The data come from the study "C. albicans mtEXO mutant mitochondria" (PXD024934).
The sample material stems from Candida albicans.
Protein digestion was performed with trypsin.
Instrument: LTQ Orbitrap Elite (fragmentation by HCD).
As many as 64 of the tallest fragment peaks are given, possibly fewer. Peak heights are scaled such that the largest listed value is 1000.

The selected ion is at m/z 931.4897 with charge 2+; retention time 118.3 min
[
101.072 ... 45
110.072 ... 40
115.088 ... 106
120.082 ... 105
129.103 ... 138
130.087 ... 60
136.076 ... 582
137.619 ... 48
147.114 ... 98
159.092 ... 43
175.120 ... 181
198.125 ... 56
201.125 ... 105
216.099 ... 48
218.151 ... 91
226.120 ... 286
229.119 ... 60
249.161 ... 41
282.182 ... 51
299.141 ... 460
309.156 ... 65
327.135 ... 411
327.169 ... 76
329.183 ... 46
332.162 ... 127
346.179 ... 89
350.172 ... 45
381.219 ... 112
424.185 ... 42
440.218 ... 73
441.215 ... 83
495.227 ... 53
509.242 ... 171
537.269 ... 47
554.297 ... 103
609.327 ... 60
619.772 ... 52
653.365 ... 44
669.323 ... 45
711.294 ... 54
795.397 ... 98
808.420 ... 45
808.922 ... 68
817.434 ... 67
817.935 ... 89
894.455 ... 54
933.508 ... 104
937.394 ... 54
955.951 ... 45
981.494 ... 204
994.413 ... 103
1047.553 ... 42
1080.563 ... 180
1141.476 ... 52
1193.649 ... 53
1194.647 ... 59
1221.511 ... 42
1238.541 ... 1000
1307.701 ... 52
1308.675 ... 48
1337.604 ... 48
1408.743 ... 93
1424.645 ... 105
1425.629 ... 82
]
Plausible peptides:
* IDPQTNLVSVADDIYAK [0.99]
Matched intensity: 40% | Bond coverage: 12 of 16 | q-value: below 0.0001 | Residues whose order the peaks leave open: I1-D2, P3-Q4, A11-D12, D13-I14
Annotation:
mz,ion
147.11,y1
218.15,y2
381.22,y3
609.33,y5
795.40,y7
894.46,y8
981.49,y9
1080.56,y10
1193.65,y11
1307.70,y12
1408.74,y13
817.43,y15++
229.12,b2
669.32,b6
129.10,y1-H2O
130.09,y1-NH3
808.42,y15-H2O++
808.92,y15-NH3++
537.27,b5-H2O
201.13,a2
309.16,int. PQT-H2O
327.17,int. PQT
329.18,int. TNL
441.22,int. PQTN
554.30,int. PQTNL
653.37,int. PQTNLV
101.07,imm Q
136.08,imm Y
817.94,y15++ isotope
1194.65,y11 isotope